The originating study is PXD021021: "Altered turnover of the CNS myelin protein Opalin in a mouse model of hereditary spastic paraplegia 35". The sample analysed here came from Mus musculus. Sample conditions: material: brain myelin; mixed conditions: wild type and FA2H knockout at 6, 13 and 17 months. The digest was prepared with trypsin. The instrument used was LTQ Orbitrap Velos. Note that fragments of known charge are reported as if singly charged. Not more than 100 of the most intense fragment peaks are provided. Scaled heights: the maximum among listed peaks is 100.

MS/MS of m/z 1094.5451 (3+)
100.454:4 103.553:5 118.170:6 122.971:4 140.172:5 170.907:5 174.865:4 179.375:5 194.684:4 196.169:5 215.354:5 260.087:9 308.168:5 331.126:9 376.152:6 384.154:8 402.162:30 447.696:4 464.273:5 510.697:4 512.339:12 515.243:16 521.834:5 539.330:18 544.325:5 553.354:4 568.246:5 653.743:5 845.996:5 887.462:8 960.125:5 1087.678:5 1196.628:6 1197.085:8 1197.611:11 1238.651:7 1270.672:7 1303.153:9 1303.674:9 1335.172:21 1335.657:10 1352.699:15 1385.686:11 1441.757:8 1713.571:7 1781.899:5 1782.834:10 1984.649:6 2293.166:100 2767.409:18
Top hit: SGDAAIVEM(ox)VPGK(tmt)PMC(pam)VESFSQYPPLGR
Est. probability: 90%
Next best: none found
Modifications: oxidation on M9, a TMT 6/10/11-plex tag on K13 and propionamide on C16
Annotated peaks:
260.087: b3
331.126: b4
376.152: VEM(ox) internal
384.154: b5-H2O
402.162: b5
512.339: PGK(tmt) internal
515.243: b6
539.330: y5
1196.628: y19^2+
2293.166: y18
2767.409: y22